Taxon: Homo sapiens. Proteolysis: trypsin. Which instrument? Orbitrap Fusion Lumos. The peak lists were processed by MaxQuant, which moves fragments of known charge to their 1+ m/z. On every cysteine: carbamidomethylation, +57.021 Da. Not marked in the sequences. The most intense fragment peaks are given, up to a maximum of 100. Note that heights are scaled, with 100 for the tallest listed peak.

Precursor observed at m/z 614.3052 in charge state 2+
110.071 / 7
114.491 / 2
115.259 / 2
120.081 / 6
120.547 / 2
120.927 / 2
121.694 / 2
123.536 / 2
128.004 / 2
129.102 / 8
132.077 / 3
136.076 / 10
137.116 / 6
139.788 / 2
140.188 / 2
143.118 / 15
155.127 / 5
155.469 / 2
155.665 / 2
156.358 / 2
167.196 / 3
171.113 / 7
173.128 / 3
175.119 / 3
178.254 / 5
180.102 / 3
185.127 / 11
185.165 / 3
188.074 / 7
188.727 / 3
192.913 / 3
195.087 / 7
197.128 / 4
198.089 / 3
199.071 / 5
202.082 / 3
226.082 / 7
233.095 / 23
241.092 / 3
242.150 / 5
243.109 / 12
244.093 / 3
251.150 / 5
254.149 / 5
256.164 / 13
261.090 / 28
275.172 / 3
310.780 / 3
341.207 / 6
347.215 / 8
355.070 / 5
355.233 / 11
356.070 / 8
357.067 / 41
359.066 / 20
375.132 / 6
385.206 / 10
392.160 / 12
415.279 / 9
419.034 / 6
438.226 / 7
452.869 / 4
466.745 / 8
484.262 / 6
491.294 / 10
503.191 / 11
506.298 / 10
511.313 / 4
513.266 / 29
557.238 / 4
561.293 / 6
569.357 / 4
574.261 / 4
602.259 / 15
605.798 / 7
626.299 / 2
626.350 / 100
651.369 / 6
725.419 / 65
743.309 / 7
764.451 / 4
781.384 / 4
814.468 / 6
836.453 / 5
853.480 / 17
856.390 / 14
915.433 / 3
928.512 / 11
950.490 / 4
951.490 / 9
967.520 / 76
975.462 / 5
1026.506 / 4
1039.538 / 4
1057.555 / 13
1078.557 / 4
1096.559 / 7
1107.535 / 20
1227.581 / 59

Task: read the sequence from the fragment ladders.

The precursor at m/z 614.3052 with charge 2+ has a neutral mass of 1226.596 Da.

Start at 19.018 (water plus a proton) and follow the y series from the C-terminus:
y1 185.127: +166.109 = R(+10.01)
y2 256.164: +71.037 = A
y3 385.206: +129.042 = E
y4 513.266: +128.060 = Q
y5 626.350: +113.084 = L/I
y6 725.419: +99.069 = V
y7 853.480: +128.061 = Q
y8 967.520: +114.040 = N
y9 1096.559: +129.039 = E
From the final y ion to the whole peptide (MH+): 131.04 = M

b series, N-terminal end first, starting from the mass of a proton (1.007):
b2 261.090: +260.083 = possibly E + M
b3 375.132: +114.042 = N
b4 503.191: +128.059 = Q
b5 602.259: +99.068 = V

Assigned peptide MENQVLQEAR[Label:13C(6)15N(4)], theoretical mass 1226.595 Da. The masses do not tell L from I, so that choice is not read from the ladders.

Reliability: 99%
Peak annotations:
185.127: y1
226.082: internal EN-H2O
233.095: a2
242.150: internal LQ
243.109: internal NQ
244.093: internal EN
256.164: y2
261.090: b2
375.132: b3
385.206: y3
484.262: y8(2+)
503.191: b4
513.266: y4
574.261: a5
602.259: b5
605.798: precursor-NH3(2+)
626.350: y5
725.419: y6
836.453: y7-NH3
853.480: y7
950.490: y8-NH3
967.520: y8
1078.557: y9-H2O
1096.559: y9